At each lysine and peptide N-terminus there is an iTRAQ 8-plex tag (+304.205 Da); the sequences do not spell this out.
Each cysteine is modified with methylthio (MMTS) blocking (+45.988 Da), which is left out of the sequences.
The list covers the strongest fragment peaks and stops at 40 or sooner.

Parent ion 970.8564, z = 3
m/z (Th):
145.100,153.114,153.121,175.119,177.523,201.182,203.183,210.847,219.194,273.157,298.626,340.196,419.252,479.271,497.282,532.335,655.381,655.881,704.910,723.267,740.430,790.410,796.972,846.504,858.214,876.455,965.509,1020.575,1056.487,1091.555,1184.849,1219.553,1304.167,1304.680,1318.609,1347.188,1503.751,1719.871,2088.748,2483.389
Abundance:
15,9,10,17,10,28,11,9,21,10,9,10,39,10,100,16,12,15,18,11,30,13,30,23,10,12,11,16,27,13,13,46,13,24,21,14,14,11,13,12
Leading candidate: NIEESKVALVYGQMNEPPGAR (0.99)
Molecular formula: C113[13C]14H208N34[15N]2O39S; Precursor error: -2.0 ppm; Intensity explained: 60%; Bonds covered: 13 of 20; Measured neutral mass: 2909.547 Da
Peak identities:
| m/z | ion |
|---|---|
| 175.119 | y1 |
| 419.252 | b1 |
| 497.282 | y5 |
| 532.335 | b2 |
| 655.381 | b6++ |
| 655.881 | b6++ iso1 |
| 704.910 | b7++ |
| 740.430 | b8++ |
| 790.410 | b4 |
| 796.972 | b9++ |
| 846.504 | b10++ |
| 1020.575 | b13++ |
| 1056.487 | y10 |
| 1219.553 | y11 |
| 1304.680 | b18++ |
| 1318.609 | y12 |

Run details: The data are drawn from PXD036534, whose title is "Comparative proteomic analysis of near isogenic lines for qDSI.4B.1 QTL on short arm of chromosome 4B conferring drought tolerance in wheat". Organism(s): Triticum aestivum. Recorded for this sample: strain: near-isogenic line pair qDSI.4B.1-8; material: flag leaf; time: 7 days after anthesis; fraction: 8. Digest: trypsin. Acquisition was done on Q Exactive HF.